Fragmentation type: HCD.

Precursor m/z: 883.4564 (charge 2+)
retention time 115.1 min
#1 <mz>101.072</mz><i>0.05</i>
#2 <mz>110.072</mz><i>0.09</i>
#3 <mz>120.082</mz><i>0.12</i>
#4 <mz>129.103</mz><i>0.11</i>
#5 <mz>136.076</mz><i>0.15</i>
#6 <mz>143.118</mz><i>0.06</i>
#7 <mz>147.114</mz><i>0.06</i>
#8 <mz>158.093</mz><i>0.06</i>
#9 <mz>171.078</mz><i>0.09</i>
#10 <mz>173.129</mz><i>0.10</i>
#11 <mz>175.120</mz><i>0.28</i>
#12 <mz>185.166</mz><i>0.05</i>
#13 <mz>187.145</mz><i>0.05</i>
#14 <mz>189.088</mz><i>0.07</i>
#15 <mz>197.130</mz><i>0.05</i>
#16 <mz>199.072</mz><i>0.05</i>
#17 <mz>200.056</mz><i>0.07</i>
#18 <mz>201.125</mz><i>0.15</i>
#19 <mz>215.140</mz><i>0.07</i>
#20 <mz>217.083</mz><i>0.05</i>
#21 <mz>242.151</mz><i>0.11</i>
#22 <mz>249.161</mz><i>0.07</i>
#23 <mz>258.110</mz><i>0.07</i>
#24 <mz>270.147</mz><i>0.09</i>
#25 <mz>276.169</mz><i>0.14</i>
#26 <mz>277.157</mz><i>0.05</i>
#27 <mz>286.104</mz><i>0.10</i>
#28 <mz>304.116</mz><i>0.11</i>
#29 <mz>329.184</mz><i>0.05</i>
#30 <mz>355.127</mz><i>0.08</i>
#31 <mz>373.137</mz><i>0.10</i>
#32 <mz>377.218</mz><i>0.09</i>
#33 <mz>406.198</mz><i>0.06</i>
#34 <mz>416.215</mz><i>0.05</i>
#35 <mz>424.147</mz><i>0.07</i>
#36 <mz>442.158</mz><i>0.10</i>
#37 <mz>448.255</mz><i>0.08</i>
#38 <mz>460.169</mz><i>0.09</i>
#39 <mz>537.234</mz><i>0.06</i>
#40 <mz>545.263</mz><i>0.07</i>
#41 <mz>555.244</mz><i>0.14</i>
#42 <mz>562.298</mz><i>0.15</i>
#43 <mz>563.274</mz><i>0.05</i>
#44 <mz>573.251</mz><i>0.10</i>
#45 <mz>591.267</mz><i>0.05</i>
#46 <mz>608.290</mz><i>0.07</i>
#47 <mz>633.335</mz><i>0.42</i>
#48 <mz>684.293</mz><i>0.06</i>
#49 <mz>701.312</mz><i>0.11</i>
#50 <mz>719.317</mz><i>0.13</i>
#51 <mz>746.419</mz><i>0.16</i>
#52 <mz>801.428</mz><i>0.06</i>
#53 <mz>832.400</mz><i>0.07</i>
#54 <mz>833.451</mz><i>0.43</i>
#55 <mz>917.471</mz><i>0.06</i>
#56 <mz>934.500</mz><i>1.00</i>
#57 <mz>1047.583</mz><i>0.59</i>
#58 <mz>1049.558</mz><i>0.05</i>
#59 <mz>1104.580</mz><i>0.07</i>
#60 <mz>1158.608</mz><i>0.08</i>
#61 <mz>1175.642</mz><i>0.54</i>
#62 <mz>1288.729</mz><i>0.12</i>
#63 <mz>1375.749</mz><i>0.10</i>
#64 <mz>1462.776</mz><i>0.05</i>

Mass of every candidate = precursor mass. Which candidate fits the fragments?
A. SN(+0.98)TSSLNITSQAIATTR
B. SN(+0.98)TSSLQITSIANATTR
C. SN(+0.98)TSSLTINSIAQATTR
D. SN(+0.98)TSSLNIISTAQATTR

SN(+0.98)TSSLQITSIANATTR, labeled B. Matched b and y ions stand at 10 for A, 17 for B, 10 for C and 10 for D.

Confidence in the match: very high, 99%
Fragment assignments: 101.07 is imm Q, 158.09 is y(1)-NH3+, 171.08 is internal TS-H2O, 173.13 is internal SL-CO, 175.12 is y(1)+, 187.15 is internal IT-CO, 189.09 is internal TS, 197.13 is internal IT-H2O, 199.07 is internal N(+0.98)T-H2O, 201.13 is internal SL, 215.14 is internal IT, 217.08 is internal N(+0.98)T, 242.15 is internal LQ, 276.17 is y(2)+, 286.10 is b(3)-H2O+, 304.12 is b(3)+, 329.18 is internal SLQ, 373.14 is b(4)-H2O+, 377.22 is y(3)+, 416.22 is internal SSLQ, 448.26 is y(4)+, 460.17 is b(5)-H2O+, 562.30 is y(5)+, 563.27 is a(6)+, 573.25 is b(6)-H2O+, 591.27 is b(6)+, 633.34 is y(6)+, 701.31 is b(7)-H2O+, 719.32 is b(7)+, 746.42 is y(7)+, 832.40 is b(8)+, 833.45 is y(8)+, 917.47 is y(9)-NH3+, 934.50 is y(9)+, 1047.58 is y(10)+, 1158.61 is y(11)-NH3+, 1175.64 is y(11)+, 1288.73 is y(12)+, 1375.75 is y(13)+